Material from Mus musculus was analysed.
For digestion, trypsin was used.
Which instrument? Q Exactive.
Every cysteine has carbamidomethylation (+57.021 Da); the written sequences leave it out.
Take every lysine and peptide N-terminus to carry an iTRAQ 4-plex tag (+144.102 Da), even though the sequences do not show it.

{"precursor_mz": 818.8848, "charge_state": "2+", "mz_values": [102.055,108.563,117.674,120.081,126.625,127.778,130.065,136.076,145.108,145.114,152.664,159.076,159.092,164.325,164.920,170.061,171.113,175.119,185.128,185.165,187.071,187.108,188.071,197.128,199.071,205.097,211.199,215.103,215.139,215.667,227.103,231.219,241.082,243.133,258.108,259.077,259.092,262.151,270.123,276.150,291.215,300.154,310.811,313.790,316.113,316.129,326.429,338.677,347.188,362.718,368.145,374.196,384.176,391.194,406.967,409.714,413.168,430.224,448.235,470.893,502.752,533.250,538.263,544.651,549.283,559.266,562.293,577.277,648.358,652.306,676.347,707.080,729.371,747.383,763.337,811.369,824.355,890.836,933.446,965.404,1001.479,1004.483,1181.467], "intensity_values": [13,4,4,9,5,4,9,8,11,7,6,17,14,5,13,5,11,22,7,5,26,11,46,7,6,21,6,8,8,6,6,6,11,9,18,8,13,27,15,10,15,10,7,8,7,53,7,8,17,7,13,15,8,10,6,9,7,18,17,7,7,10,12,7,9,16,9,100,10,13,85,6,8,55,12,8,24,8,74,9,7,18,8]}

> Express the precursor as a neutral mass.
1635.755 Da, obtained as 2 × (m/z − 1.00728).

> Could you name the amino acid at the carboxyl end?
W (tryptophan).

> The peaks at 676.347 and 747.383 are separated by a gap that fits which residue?
The difference is 71.036, which corresponds to alanine (A), residue mass 71.037.

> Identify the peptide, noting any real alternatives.
MATEVAADALGEEW
Estimated confidence: 99%

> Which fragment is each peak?
205.10: y(1), 276.15: b(1), 347.19: b(2), 448.24: b(3), 577.28: b(4), 676.35: b(5), 747.38: b(6), 933.45: b(8), 1004.48: b(9), 316.13: y(2)-H2O, 430.22: b(3)-H2O, 559.27: b(4)-H2O, 729.37: b(6)-H2O, 549.28: a(4), 159.08: int AD-CO, 171.11: int VA, 185.13: int AL, 187.07: int AD, 241.08: int EE-H2O, 258.11: int AAD, 259.09: int EE, 300.15: int EVA, 316.11: int GEE, 102.06: imm. E, 159.09: imm. W, 145.11: tag ion

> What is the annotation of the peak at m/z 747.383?
The peak at m/z 747.383 is b(6): the first 6 residues (MATEVA), charge 1+.

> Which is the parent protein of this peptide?
Small ribosomal subunit protein eS6 (Rps6, P62754), residues 32 to 45.

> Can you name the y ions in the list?
y1.

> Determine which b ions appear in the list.
b1, b2, b3, b4, b5, b6, b8 and b9.